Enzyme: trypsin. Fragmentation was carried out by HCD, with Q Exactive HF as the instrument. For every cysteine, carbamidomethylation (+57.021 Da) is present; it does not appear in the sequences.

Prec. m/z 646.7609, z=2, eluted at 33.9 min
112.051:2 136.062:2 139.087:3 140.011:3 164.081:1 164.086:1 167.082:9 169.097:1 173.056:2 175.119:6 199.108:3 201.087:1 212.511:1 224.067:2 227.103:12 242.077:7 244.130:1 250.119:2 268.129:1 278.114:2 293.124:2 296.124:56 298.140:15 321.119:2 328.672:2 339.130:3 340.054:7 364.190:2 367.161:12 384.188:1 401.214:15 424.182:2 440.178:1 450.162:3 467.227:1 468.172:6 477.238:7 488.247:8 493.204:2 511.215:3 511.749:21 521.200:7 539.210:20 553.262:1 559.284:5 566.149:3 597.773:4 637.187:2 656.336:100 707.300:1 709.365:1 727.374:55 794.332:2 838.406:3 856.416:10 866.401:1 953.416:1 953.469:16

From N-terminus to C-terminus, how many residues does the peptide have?
12 residues.

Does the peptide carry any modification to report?
Yes: phosphorylation on S3.

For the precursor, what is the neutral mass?
Neutral mass = 2 × (m/z − 1.00728) = 1291.507 Da.

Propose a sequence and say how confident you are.
DGS(ph)PEAPASPER
Confidence in the match: very strong, 99%

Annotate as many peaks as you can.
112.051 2 unassigned
136.062 2 unassigned
139.087 3 unassigned
140.011 3 unassigned
164.081 1 unassigned
164.086 1 unassigned
167.082 9 unassigned
169.097 1 internal-AP
173.056 2 b2+
175.119 6 y1+
199.108 3 internal-PE-CO
201.087 1 internal-EA
212.511 1 unassigned
224.067 2 unassigned
227.103 12 internal-PE
242.077 7 b3-H3PO4+
244.130 1 unassigned
250.119 2 unassigned
268.129 1 unassigned
278.114 2 unassigned
293.124 2 unassigned
296.124 56 unassigned
298.140 15 internal-PEA
321.119 2 unassigned
328.672 2 y6++
339.130 3 b4-H3PO4+
340.054 7 b3+
364.190 2 y7++
367.161 12 unassigned
384.188 1 y3-NH3+
401.214 15 y3+
424.182 2 unassigned
440.178 1 unassigned
450.162 3 unassigned
467.227 1 unassigned
468.172 6 b5-H3PO4+
477.238 7 y9++
488.247 8 y4+
493.204 2 unassigned
511.215 3 unassigned
511.749 21 y10-H3PO4++
521.200 7 unassigned
539.210 20 b6-H3PO4+
553.262 1 internal-PEAPAS
559.284 5 y5+
566.149 3 b5+
597.773 4 parent-H3PO4++
637.187 2 b6+
656.336 100 y6+
707.300 1 b8-H3PO4+
709.365 1 y7-H2O+
727.374 55 y7+
794.332 2 b9-H3PO4+
838.406 3 y8-H2O+
856.416 10 y8+
866.401 1 unassigned
953.416 1 unassigned
953.469 16 y9+

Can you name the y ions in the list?
y1, y3, y4, y5, y6, y7, y8 and y9.